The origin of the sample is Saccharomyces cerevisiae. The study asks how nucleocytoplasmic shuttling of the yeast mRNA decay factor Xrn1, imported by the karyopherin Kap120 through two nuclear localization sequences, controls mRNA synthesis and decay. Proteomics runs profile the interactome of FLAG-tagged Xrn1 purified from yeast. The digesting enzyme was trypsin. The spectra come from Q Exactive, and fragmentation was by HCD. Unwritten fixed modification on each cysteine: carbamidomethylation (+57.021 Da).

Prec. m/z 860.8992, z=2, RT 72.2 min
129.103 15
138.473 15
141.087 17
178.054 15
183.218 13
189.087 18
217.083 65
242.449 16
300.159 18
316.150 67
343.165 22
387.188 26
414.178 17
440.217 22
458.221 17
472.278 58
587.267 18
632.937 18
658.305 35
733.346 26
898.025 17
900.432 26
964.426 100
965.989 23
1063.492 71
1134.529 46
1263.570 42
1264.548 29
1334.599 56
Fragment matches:
* 472.278 = y4
* 964.426 = y8
* 1063.492 = y9 +V
* 1134.529 = y10 +A
* 1263.570 = y11 +E
* 1334.599 = y12 +A
* 217.083 = b2 +SE
* 316.150 = b3 +V
* 387.188 = b4 +A
* 458.221 = b5 +A
* 587.267 = b6 +E
* 658.305 = b7 +A
* 129.103 = y1-H2O
* 440.217 = b5-H2O
* 189.087 = a2
Interpretation: SEVAAEAVCAM(ox)NPDLK (99%)
Modifications: oxidation on M11
Molecular formula: C70H117N19O27S2
Theoretical neutral mass: 1719.7808 Da
Bond coverage: 8 of 15